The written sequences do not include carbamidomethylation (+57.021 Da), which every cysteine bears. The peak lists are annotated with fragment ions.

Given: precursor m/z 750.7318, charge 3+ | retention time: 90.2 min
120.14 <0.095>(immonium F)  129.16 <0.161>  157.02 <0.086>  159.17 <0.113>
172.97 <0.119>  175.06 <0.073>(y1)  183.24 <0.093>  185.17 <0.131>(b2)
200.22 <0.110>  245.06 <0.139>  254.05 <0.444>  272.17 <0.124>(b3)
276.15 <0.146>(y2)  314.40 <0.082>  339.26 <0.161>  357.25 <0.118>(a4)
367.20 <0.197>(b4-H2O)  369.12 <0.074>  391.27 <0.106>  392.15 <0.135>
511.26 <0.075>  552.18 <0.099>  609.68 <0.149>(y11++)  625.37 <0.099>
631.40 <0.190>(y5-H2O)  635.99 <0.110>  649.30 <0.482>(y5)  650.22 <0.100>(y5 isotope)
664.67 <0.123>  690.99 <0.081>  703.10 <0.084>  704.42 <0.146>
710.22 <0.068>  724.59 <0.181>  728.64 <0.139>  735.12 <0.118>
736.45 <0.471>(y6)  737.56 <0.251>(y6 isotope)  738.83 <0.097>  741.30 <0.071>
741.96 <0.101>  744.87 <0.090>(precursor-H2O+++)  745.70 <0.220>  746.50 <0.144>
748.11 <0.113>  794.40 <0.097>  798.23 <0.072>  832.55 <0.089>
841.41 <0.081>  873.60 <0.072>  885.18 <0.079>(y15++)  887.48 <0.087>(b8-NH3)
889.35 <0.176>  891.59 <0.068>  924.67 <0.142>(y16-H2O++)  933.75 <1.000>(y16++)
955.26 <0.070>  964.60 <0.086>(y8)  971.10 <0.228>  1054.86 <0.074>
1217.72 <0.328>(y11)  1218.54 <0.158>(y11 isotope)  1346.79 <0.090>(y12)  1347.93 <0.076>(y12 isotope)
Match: LASIPFFKEPGVDLSPFETR
Certainty: firm, 99%
Modifications: none | Monoisotopic mass: 2249.1732 Da | Precursor error: +0.2 ppm | Explained intensity: 49% | Cleavages seen: 11 of 19 | Protein match: Crp/Fnr family transcriptional regulator (BK022_19890, A0A1S1P0Y5) | Organism: Methylorubrum extorquens | Order taken from the database: L1-A2, F6-K8, P10-V12, D13-L14, P16-E18

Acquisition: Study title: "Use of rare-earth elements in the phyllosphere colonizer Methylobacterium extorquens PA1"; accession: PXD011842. Sample organism: Methylorubrum extorquens PA1. Conditions of this sample: strain: PA1; material: bacterial cells; setting: in planta (Arabidopsis thaliana phyllosphere). Digestion enzyme: trypsin. Recorded with HCD fragmentation (instrument: Orbitrap Fusion). Fragment m/z values are accurate only to about 0.5.